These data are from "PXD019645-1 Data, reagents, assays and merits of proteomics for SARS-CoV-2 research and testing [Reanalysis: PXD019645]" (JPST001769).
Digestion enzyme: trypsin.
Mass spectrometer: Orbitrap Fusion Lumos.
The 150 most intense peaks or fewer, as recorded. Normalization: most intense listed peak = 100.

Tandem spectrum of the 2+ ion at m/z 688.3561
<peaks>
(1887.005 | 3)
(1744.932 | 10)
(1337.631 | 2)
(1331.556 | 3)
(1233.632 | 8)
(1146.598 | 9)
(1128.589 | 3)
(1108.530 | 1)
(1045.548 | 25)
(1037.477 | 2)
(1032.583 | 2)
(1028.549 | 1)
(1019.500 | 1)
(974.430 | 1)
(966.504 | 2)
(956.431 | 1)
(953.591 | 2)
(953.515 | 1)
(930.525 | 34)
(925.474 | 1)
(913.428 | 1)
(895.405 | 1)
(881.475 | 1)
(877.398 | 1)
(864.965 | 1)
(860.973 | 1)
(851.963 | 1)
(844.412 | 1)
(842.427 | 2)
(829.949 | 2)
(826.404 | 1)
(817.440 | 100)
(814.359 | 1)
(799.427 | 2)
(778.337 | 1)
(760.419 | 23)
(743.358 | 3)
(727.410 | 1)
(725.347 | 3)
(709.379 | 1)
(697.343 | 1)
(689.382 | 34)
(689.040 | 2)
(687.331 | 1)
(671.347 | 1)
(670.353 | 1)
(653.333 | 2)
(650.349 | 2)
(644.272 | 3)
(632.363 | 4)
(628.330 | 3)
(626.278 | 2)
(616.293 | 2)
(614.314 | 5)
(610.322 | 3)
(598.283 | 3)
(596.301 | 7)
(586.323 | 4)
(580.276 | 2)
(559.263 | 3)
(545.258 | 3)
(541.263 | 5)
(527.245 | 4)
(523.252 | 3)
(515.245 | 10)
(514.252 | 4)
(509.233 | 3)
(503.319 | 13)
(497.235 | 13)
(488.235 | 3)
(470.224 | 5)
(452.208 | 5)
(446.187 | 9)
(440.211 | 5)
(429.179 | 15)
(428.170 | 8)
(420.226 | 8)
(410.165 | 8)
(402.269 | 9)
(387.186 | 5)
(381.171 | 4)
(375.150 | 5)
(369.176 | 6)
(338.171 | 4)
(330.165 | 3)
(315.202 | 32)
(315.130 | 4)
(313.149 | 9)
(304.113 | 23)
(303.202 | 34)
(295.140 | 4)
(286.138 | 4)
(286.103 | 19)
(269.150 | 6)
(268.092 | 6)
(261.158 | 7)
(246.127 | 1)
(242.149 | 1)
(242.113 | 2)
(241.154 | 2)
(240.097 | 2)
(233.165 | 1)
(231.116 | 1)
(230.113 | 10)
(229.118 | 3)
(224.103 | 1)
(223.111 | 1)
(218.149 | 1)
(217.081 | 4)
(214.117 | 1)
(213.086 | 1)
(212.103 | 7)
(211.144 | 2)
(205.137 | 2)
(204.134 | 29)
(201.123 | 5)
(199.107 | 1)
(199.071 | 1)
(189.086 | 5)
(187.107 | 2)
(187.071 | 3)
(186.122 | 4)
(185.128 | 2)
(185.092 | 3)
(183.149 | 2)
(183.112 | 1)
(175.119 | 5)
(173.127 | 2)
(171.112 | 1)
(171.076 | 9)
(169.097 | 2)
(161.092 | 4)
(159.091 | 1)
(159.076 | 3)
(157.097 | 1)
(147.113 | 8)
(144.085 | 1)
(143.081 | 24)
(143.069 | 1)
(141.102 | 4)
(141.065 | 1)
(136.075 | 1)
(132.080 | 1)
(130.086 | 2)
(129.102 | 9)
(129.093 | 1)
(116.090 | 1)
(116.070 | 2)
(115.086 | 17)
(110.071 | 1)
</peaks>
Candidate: AASTDLGAGETVVGK
P(correct): 0.99
Mods: none
Elemental formula: C57H98N16O23
Monoisotopic mass: 1374.6991 Da
Explained intensity: 60%
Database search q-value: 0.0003
Order not fixed by the main ion series: A8-G9
Marked peaks:
* 147.113 = y1+
* 204.134 = y2+
* 303.202 = y3+
* 402.269 = y4+
* 503.319 = y5+
* 632.363 = y6+
* 760.419 = y8+
* 817.440 = y9+
* 930.525 = y10+
* 1045.548 = y11+
* 1146.598 = y12+
* 1233.632 = y13+
* 143.081 = b2+
* 230.113 = b3+
* 446.187 = b5+
* 616.293 = b7+
* 129.102 = y1-H2O+
* 130.086 = y1-NH3+
* 186.122 = y2-H2O+
* 187.107 = y2-NH3+
* 799.427 = y9-H2O+
* 1128.589 = y12-H2O+
* 212.103 = b3-H2O+
* 313.149 = b4-H2O+
* 541.263 = b6-H2O+
* 598.283 = b7-H2O+
* 956.431 = b11-H2O+
* 115.086 = a2+
* 141.065 = int. AS-H2O
* 157.097 = int. VG
* 159.076 = int. AS
* 161.092 = int. ST-CO
* 171.076 = int. ST-H2O
* 171.112 = int. LG
* 173.127 = int. TV-CO
* 183.112 = int. TV-H2O
* 187.071 = int. GE
* 189.086 = int. ST
* 199.071 = int. TD-H2O
* 201.123 = int. TV
* 217.081 = int. TD
* 229.118 = int. DL
* 242.149 = int. LGA
* 286.103 = int. STD-H2O
* 286.138 = int. DLG
* 304.113 = int. STD
* 315.130 = int. GAGE
* 330.165 = int. TDL
* 375.150 = int. ASTD
* 387.186 = int. TDLG
* 116.090 = a2+ 13C
* 144.085 = b2+ 13C
* 205.137 = y2+ 13C
* 231.116 = b3+ 13C